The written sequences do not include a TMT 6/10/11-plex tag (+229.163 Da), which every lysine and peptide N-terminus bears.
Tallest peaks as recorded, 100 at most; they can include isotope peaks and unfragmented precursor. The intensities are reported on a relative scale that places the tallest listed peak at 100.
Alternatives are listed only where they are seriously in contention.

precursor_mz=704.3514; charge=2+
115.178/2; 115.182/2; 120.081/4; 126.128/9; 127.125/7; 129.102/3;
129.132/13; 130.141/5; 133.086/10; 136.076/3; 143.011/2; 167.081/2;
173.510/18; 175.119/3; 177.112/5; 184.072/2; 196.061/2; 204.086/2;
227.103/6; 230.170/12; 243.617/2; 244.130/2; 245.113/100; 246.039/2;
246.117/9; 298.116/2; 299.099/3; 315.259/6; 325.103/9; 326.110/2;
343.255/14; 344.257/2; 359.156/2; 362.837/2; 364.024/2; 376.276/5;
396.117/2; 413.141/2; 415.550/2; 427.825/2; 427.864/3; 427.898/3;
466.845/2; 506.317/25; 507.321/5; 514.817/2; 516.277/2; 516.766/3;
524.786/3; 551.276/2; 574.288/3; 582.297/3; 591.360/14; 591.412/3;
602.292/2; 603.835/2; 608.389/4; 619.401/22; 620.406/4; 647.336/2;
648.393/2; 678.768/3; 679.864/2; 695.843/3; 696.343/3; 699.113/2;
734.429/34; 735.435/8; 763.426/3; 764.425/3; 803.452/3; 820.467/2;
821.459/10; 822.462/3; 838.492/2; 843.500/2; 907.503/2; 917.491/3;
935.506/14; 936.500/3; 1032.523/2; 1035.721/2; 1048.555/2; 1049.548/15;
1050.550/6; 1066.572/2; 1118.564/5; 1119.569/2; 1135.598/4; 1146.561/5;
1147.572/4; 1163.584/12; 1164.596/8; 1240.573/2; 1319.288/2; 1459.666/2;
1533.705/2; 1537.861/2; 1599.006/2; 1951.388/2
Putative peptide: IYIDSNNNPE
Confidence: very high, 99%
Not ruled out: none
PTMs: only the fixed ones | Formula: C58[13C]4H95N14[15N]O22 | Monoisotopic mass: 1406.6881 Da | Share of listed intensity explained: 66% | Cleavages seen: 8 of 9 | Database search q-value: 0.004 | Organism: Homo sapiens | Order not fixed by the main ion series: P9-E10
Assignments: 126.128 [reporter], 127.125 [reporter], 129.132 [reporter], 130.141 [reporter], 136.076 [imm(Y)], 227.103 [y2-H2O], 230.170 [intact tag], 245.113 [y2], 246.117 [y2 M+1], 315.259 [a1], 343.255 [b1], 344.257 [b1 M+1], 359.156 [y3], 506.317 [b2], 507.321 [b2 M+1], 591.412 [a3], 619.401 [b3], 620.406 [b3 M+1], 695.843 [prec-NH3(2+)], 696.343 [prec-NH3(2+) M+1], 734.429 [b4], 735.435 [b4 M+1], 803.452 [b5-H2O], 821.459 [b5], 822.462 [b5 M+1], 907.503 [a6], 917.491 [b6-H2O], 935.506 [b6], 1032.523 [b7-NH3], 1049.548 [b7], 1050.550 [b7 M+1], 1135.598 [a8], 1146.561 [b8-NH3], 1147.572 [b8-NH3 M+1], 1163.584 [b8], 1164.596 [b8 M+1]

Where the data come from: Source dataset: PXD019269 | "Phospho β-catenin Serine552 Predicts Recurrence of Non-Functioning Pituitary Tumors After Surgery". The biological material was derived from Homo sapiens. Conditions of this sample: material: pituitary tumour tissue; clinical group: non-functioning pituitary tumour; extract: TiO2 phosphopeptide enrichment; tmt channels: non-invasive/non-recurrent (126), invasive (127, 129), recurrent (130); fraction: bRPLC fraction 8. The digestion used trypsin. Peptides were fragmented with HCD and the spectra were recorded on LTQ Orbitrap.